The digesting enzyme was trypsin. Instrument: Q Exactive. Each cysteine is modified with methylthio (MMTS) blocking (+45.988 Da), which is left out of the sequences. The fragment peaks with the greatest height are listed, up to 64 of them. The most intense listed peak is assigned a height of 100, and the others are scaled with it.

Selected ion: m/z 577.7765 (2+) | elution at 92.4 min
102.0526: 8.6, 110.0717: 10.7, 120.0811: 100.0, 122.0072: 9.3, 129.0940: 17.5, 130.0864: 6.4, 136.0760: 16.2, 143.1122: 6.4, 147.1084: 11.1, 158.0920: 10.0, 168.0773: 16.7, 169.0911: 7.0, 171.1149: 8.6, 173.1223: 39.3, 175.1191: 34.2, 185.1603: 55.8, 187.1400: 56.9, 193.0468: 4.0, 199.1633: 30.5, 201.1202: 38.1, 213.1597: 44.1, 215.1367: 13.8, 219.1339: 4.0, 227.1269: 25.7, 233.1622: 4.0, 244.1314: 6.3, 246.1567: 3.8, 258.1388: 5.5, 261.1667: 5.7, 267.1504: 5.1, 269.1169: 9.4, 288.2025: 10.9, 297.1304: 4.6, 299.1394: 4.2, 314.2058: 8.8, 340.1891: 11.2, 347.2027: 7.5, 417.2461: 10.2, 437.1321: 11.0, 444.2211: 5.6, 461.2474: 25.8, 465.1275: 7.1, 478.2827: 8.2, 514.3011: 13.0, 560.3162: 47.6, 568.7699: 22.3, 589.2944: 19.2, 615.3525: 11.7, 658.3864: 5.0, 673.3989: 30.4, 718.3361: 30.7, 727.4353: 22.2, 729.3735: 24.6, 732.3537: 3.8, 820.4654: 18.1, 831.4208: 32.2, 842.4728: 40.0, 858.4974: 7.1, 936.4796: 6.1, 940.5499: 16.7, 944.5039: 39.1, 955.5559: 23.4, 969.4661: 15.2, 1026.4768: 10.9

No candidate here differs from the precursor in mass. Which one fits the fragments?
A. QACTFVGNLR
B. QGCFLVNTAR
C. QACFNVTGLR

Answer B: QGCFLVNTAR.

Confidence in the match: 99%
Fragment matches: {"immonium F": 120.0811, "y5": 560.3162, "y1": 175.1191, "y6": 673.3989, "y4": 461.2474, "parent-18(2+)": 568.7699, "y7": 820.4654, "b2-18": 168.0773, "y8": 969.4661, "a2": 158.0920, "y3": 347.2027, "b4-17": 465.1275, "y4-17": 444.2211, "y2": 246.1567}